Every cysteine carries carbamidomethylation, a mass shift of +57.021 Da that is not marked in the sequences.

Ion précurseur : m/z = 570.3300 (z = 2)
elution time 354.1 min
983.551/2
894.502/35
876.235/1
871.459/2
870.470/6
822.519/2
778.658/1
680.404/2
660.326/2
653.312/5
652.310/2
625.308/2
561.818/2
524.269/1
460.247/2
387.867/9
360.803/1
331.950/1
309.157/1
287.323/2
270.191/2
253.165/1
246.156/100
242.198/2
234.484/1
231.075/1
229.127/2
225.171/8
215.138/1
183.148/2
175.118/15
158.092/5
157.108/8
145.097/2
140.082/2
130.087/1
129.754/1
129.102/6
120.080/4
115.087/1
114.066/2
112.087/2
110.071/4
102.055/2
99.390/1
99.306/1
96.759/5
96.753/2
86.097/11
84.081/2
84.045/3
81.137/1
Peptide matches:
1. RIPLAEVDAR, probability 0.99
Modifications: none | Formula: C49H86N16O15 | Share of listed intensity explained: 72% | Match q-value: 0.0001
Labelled peaks:
84.05 immonium E-H2O
86.10 immonium L/I
102.06 immonium E
112.09 immonium R-NH3
157.11 y1-H2O+
158.09 y1-NH3+
175.12 y1+
229.13 y2-NH3+
242.20 a2+
246.16 y2+
253.17 b2-NH3+
270.19 b2+
460.25 y4+
561.82 p-NH3++
660.33 y6+
680.40 b6+
870.47 y8+
894.50 b8+
983.55 y9+

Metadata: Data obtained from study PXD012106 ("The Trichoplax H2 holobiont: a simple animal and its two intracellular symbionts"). Sample organism: Trichoplax sp. H2. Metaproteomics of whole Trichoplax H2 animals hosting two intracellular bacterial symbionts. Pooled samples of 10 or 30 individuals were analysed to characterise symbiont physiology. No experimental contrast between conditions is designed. Experimental condition: material: whole animals. Digestion: trypsin. The peptide ions were fragmented by HCD; the mass spectrometer was Q Exactive.